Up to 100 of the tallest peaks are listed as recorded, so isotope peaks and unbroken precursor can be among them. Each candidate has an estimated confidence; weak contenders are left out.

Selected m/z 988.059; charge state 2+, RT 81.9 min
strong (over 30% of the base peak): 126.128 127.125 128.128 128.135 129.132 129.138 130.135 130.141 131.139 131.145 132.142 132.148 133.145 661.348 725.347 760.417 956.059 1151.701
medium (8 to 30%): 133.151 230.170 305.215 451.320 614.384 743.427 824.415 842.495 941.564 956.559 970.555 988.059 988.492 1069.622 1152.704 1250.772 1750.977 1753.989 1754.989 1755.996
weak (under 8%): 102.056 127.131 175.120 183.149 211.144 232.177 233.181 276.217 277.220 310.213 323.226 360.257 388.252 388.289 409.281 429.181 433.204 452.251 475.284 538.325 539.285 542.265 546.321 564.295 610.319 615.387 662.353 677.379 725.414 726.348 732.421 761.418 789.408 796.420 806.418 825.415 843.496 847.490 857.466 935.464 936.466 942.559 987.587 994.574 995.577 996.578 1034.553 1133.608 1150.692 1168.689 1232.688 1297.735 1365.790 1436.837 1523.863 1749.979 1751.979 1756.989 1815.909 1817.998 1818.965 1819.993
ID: [TMTpro]-M[Oxidation]SADVPLVVEYK[TMTpro], 0.99
Modified residues: a TMTpro tag on the N-terminus, oxidation on M1 and a TMTpro tag on K12
Formula: C77[13C]14H149N15[15N]4O26S
Monoisotopic mass: 1974.0993 Da
Bond coverage: 10 of 11
Source protein: Proliferating cell nuclear antigen (PCNA, P12004)
Protein positions: 229-240
Termini: one end was not made by the enzyme
Residues whose order the peaks leave open: P6-L7
What each peak is: {"130.135": "reporter", "130.141": "reporter", "133.145": "reporter", "129.138": "reporter", "129.132": "reporter", "128.128": "reporter", "131.145": "reporter", "128.135": "reporter", "132.148": "reporter", "661.348": "b4-CH4SO", "132.142": "reporter", "956.059": "prec-CH4SO²⁺", "760.417": "b5-CH4SO", "1151.701": "y7", "127.125": "reporter", "131.139": "reporter", "725.347": "b4", "126.128": "reporter", "451.320": "y1", "133.151": "reporter", "614.384": "y2", "824.415": "b5", "743.427": "y3", "842.495": "y4", "988.059": "prec²⁺", "305.215": "whole tag", "956.559": "prec-CH4SO²⁺ iso1", "970.555": "b7-CH4SO", "941.564": "y5", "1250.772": "y8", "1069.622": "b8-CH4SO", "1152.704": "y7 iso1", "1034.553": "b7", "452.251": "b1", "761.418": "b5-CH4SO iso1", "796.420": "a5", "1297.735": "b10-CH4SO", "310.213": "int VPL", "1168.689": "b9-CH4SO", "662.353": "b4-CH4SO iso1", "546.321": "b3-CH4SO", "539.285": "b2", "1436.837": "y10", "211.144": "int PL", "538.325": "int PLVVE", "615.387": "y2 iso1", "1523.863": "y11", "1232.688": "b9", "475.284": "b2-CH4SO", "726.348": "b4 iso1", "127.131": "reporter", "1365.790": "y9", "409.281": "int VPLV", "610.319": "b3", "102.056": "Imm-E", "843.496": "y4 iso1", "725.414": "y3-H2O", "825.415": "b5 iso1", "857.466": "b6-CH4SO", "942.559": "y5 iso1", "183.149": "int PL-CO"}

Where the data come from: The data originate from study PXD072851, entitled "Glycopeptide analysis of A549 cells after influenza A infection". Sample conditions: organism: Homo sapiens; influenza A virus; strain: A549; material: cells; fraction: F14. The proteins underwent trypsin digestion. Peptide fragmentation: HCD.